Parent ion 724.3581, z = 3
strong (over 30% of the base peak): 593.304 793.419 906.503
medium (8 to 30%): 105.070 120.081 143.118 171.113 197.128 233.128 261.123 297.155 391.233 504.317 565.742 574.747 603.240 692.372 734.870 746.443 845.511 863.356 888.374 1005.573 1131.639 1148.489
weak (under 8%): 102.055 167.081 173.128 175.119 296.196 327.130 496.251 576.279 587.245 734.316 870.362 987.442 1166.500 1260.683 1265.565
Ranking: {"PYPNN[Deamidated]FETTTVITVPTGYR": 0.50, "PYPN[Deamidated]NFETTTVITVPTGYR": 0.45}
Source protein: Complement C1r subcomponent (C1R, P00736) | Protein's organism: Homo sapiens | Observed mass: 2170.052 Da
Marked peaks for the leading candidate: 175.119 [y1]; 496.251 [y4]; 593.304 [y5]; 297.155 [y5^2]; 692.372 [y6]; 793.419 [y7]; 906.503 [y8]; 1005.573 [y9]; 261.123 [b2]; 587.245 [b5]; 734.316 [b6]; 863.356 [b7]; 1166.500 [b10]; 1265.565 [b11]; 576.279 [y5-NH3]; 1148.489 [b10-H2O]; 233.128 [a2]; 197.128 [internal VP]; 327.130 [internal PNN[Deamidated]]; 603.240 [internal PNN[Deamidated]FE]; 102.055 [E immonium]; 120.081 [F immonium]

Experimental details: The sample comes from Homo sapiens. Conditions of this sample: extract: depleted plasma, basic reversed-phase peptide fraction; fraction: 2. The protease here was trypsin. Precursor fragmentation: HCD.